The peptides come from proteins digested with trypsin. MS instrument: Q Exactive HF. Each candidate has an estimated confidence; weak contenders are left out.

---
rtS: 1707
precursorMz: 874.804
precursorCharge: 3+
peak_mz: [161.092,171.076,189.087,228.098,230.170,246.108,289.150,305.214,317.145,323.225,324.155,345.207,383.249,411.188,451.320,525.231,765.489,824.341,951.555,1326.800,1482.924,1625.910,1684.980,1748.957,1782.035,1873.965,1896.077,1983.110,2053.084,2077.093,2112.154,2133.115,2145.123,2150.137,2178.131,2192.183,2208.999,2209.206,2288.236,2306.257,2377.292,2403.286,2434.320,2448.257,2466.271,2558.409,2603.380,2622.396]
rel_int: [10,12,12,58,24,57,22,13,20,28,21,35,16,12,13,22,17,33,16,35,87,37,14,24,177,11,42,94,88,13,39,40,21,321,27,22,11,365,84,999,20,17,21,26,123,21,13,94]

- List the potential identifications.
  TSGAPPESNPSDVK[TMTpro]GEGTRK[TMTpro]
Estimated probability: 0.99

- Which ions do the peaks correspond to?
  - y1, 451.320
- y4, 765.489
- y4 2+, 383.249
- y6, 951.555
- y8, 1482.924
- y10, 1684.980
- y11, 1782.035
- y12, 1896.077
- y13, 1983.110
- y14, 2112.154
- y15, 2209.206
- y16, 2306.257
- y17, 2377.292
- y18, 2434.320
- b2, 189.087
- b3, 246.108
- b4, 317.145
- y15-NH3, 2192.183
- y16-H2O, 2288.236
- b2-H2O, 171.076
- b3-H2O, 228.098
- b9-NH3, 824.341
- a2, 161.092
- a4, 289.150
- precursor, 2622.396
- internal PPE, 324.155
- internal PPES, 411.188
- internal PPESN, 525.231
- cleaved tag, 305.214

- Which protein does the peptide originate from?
  Neurofascin (Nfasc, P97685), residues 722 to 741.